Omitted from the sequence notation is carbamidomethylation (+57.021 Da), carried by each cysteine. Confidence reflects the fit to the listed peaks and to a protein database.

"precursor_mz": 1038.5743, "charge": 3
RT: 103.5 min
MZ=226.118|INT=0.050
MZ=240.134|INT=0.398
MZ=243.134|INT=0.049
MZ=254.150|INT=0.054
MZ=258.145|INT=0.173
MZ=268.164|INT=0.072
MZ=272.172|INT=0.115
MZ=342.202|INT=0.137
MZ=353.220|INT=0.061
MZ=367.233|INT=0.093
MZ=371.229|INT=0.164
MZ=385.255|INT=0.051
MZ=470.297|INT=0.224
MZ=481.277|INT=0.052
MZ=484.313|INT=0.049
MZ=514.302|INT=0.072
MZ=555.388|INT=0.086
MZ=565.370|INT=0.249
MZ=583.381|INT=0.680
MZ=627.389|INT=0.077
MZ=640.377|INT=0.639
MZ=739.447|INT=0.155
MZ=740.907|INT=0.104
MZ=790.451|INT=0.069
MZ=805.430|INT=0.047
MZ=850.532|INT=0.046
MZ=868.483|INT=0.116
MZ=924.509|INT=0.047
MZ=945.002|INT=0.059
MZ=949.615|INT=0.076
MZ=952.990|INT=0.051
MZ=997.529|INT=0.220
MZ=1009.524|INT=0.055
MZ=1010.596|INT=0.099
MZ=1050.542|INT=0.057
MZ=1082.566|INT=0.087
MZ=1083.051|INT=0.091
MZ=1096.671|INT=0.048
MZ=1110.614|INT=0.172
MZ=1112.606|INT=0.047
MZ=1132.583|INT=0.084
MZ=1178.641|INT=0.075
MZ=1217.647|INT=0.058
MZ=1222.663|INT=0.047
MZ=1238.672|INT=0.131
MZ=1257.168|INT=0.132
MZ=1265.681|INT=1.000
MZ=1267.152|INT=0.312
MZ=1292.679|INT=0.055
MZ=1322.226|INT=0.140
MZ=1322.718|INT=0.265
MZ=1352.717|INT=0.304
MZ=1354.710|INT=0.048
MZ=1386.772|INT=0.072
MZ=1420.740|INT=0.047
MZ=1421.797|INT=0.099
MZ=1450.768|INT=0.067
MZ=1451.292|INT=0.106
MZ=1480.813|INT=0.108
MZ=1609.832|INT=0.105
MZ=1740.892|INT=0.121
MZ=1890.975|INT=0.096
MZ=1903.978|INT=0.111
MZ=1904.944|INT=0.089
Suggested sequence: VLEKLPGLVFLYMEKNQLEEVPSALPR as its M+1 isotope
Match confidence: 90%
Modifications: none; Molecular formula: C144H234N34O40S; Share of listed intensity explained: 77%; Neutral mass: 3112.701 Da (M+1 peak); Residues whose order the peaks leave open: V1-L2, P6-L8, L11-Y12, P22-A24, P26-R27
Explained peaks: internal-EK-H2O (240.134) | internal-LE (243.134) | internal-EK (258.145) | internal-LPG (268.164) | y2 (272.172) | b3 (342.202) | internal-LEK-H2O (353.220) | internal-PGLV (367.233) | internal-LEK (371.229) | y3 (385.255) | b4 (470.297) | internal-LEKL (484.313) | internal-PGLVF (514.302) | a5 (555.388) | b5-H2O (565.370) | b5 (583.381) | internal-PGLVFL (627.389) | y6 (640.377) | y7 (739.447) | y13^2 (740.907) | y14^2 (805.430) | b8 (850.532) | y8 (868.483) | y24^3 (924.509) | b9 (949.615) | y9 (997.529) | y18^2 (1082.566) | b10 (1096.671) | y10 (1110.614) | b20-H2O^2 (1178.641) | y11 (1238.672) | y22-NH3^2 (1257.168) | y22^2 (1265.681) | y23^2 (1322.226) | y23^2 M+1 (1322.718) | y12 (1352.717) | y25^2 (1450.768) | y13 (1480.813) | y15 (1740.892)

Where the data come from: This sample is of Homo sapiens origin. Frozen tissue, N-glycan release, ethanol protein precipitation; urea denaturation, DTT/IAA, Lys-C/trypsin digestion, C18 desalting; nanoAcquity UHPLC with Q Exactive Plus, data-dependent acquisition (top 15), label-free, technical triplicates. Conditions of this sample: material: lung tissue; clinical group: adjacent non-malignant lung tissue; method: nanoLC-MS/MS, Q Exactive Plus, data-dependent, label-free. Proteolysis: trypsin. Fragmentation was done with HCD.